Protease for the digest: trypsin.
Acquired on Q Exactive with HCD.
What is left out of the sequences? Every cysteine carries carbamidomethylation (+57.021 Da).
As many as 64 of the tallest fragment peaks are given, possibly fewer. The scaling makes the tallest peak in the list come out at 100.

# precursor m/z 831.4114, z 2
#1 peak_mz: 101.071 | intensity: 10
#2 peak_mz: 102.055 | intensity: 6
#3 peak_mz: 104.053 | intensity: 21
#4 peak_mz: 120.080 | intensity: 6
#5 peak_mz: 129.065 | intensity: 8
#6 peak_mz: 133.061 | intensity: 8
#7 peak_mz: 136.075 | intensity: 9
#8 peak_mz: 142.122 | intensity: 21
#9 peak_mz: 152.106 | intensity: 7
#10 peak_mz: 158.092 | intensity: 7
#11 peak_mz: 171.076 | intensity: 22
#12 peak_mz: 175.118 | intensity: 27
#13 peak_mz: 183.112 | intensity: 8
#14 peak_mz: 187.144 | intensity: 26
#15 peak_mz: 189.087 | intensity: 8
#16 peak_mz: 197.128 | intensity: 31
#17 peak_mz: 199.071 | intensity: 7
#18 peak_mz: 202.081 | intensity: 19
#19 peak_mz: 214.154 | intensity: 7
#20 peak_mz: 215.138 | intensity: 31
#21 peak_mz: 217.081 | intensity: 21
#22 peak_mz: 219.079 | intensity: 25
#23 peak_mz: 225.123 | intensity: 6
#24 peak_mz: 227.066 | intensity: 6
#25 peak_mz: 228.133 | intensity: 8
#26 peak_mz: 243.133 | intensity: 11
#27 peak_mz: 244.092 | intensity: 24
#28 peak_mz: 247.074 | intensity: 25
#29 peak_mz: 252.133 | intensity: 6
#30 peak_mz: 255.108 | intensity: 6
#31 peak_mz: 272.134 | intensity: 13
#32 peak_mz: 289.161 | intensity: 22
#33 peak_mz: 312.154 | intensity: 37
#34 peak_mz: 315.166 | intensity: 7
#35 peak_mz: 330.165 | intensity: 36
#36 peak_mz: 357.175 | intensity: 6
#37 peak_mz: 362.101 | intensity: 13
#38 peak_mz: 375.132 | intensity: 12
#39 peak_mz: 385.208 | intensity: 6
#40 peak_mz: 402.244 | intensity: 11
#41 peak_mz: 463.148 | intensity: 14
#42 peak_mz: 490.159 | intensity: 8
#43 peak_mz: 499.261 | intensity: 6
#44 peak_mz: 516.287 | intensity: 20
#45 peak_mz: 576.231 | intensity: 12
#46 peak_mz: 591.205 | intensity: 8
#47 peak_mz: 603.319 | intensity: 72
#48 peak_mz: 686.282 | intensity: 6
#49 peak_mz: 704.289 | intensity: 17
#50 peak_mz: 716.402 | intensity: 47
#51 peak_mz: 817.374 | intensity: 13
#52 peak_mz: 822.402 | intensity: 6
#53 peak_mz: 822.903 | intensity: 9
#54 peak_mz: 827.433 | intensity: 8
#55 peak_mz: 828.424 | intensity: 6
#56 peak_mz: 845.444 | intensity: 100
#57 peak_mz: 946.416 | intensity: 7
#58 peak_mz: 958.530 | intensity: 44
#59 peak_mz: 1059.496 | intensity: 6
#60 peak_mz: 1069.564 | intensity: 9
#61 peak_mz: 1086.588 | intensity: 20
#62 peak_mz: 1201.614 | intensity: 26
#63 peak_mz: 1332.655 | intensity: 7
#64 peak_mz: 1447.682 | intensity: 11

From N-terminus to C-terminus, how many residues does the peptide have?
Its length is 14 residues.

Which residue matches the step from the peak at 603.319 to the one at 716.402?
Here the gap is 113.083, a match for leucine or isoleucine (L/I) with its residue mass of 113.084.

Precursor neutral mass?
M = (m/z − 1.00728) × 2 = 1660.808 Da.

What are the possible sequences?
ITDMDQIEISNLNR
Assignment confidence: 0.99
Next best: none found

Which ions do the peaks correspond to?
101.071: imm. Q
102.055: imm. E
104.053: imm. M
158.092: y1-NH3
175.118: y1
187.144: a2
189.087: int(TD-CO)
197.128: b2-H2O
199.071: int(TD-H2O)
202.081: int(SN)
215.138: b2
217.081: int(TD)
219.079: int(DM-CO)
225.123: int(IE-H2O)
228.133: int(NL)
243.133: int(IE)
244.092: int(DQ)
247.074: int(DM)
272.134: y2-NH3
289.161: y2
312.154: b3-H2O
315.166: int(ISN)
330.165: b3
357.175: int(DQI)
362.101: int(DMD)
375.132: int(MDQ)
402.244: y3
463.148: int(TDMD)
490.159: int(DMDQ)
499.261: y4-NH3
516.287: y4
576.231: b5
603.319: y5
686.282: b6-H2O
704.289: b6
716.402: y6
817.374: b7
822.402: parent-H2O^2
822.903: parent-NH3^2
827.433: y7-H2O
828.424: y7-NH3
845.444: y7
946.416: b8
958.530: y8
1059.496: b9
1069.564: y9-NH3
1086.588: y9
1201.614: y10
1332.655: y11
1447.682: y12

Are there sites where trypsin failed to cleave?
The peptide contains none.

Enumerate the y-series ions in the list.
y1, y2, y3, y4, y5, y6, y7, y8, y9, y10, y11 and y12.

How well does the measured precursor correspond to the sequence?
The m/z should be 831.4118 in theory, so the error is -0.5 ppm.